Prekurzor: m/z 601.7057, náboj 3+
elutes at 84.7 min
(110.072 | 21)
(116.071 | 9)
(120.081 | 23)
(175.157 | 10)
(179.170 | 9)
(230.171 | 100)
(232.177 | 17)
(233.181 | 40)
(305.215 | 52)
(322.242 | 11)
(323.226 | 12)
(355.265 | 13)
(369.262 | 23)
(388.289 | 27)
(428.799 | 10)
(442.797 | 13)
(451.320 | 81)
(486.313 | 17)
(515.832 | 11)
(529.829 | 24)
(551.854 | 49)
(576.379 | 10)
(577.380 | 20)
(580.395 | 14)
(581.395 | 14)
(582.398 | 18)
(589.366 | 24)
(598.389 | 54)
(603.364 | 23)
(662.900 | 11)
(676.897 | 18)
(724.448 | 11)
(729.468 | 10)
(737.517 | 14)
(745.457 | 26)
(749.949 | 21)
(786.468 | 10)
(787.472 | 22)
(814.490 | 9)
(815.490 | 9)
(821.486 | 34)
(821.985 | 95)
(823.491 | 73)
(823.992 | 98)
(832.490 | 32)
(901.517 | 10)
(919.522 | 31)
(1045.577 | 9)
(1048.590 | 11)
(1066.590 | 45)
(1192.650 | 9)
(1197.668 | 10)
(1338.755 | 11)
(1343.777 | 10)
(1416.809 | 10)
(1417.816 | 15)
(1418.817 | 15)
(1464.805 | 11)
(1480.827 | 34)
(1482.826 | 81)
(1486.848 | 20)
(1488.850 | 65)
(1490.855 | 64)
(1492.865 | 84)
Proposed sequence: [TMTpro]-K[TMTpro]FSSFFK[TMTpro] - high, 99%
Mods: a TMTpro tag on the N-terminus, a TMTpro tag on K1 and a TMTpro tag on K7
Theoretical neutral mass: 1802.0912 Da
Precursor error: +2.2 ppm
Measured neutral mass: 1802.095 Da
Peak annotations: 120.081 = imm F | 305.215 = tag ion | 369.262 = b(1)++ | 442.797 = b(2)++ | 451.320 = y(1) | 486.313 = b(3)++ | 529.829 = b(4)++ | 598.389 = y(2) | 603.364 = b(5)++ | 676.897 = b(6)++ | 737.517 = b(1) | 745.457 = y(3) | 832.490 = y(4) | 901.517 = y(5)-H2O | 919.522 = y(5) | 1066.590 = y(6)

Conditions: Sample conditions: organism: Homo sapiens; influenza A virus; strain: A549; material: cells; fraction: F14. The proteins underwent trypsin digestion. Peptide fragmentation: HCD.